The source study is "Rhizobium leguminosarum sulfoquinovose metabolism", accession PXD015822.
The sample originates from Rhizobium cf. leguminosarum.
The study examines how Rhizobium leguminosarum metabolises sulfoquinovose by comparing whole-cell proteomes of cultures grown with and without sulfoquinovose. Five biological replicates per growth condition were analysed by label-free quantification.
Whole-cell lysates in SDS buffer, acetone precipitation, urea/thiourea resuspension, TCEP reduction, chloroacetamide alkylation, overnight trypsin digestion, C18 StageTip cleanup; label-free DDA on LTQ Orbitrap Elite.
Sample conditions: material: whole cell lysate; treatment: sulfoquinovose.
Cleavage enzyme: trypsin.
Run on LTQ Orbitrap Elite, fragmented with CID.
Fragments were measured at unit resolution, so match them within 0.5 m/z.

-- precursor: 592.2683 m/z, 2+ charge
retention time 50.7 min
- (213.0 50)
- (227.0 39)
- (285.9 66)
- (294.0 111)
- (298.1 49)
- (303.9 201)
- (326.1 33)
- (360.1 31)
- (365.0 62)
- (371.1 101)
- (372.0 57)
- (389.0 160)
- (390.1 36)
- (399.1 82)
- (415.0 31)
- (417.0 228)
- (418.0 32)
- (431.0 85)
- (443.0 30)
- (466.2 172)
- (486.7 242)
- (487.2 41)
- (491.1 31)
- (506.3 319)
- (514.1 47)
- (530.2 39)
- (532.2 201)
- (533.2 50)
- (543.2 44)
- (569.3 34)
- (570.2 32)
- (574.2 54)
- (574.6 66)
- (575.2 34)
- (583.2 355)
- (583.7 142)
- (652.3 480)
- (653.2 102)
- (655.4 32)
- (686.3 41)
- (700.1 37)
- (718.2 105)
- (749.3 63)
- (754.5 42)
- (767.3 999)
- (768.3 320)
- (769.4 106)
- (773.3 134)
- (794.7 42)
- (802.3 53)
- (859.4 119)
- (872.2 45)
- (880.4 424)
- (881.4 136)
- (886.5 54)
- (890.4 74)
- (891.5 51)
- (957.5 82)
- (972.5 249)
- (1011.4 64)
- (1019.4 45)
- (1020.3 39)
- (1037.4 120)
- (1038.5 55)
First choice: GDMLDGETAFK (confidence 99%)
Modifications: none
Monoisotopic mass: 1182.5227 Da
Mass error: -0.5 ppm
Matched intensity: 66%
Backbone bonds with an ion: 9 of 10
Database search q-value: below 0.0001
Order not fixed by the main ion series: G1-D2
Labelled peaks:
- y2+, 294.0
- y5++, 298.1
- y3+, 365.0
- a4+, 389.0
- b4-H2O+, 399.1
- b4+, 417.0
- b4+ M+1, 418.0
- y4+, 466.2
- y9++, 506.3
- b5-H2O+, 514.1
- b5+, 532.2
- b5+ M+1, 533.2
- precursor-H2O++, 583.2
- y6+, 652.3
- y6+ M+1, 653.2
- b7-H2O+, 700.1
- b7+, 718.2
- y7-H2O+, 749.3
- y7+, 767.3
- y7+ M+1, 768.3
- b9-H2O+, 872.2
- y8+, 880.4
- y8+ M+1, 881.4
- b9+, 890.4
- b9+ M+1, 891.5
- y9+, 1011.4
- b10-H2O+, 1019.4
- b10+, 1037.4
- b10+ M+1, 1038.5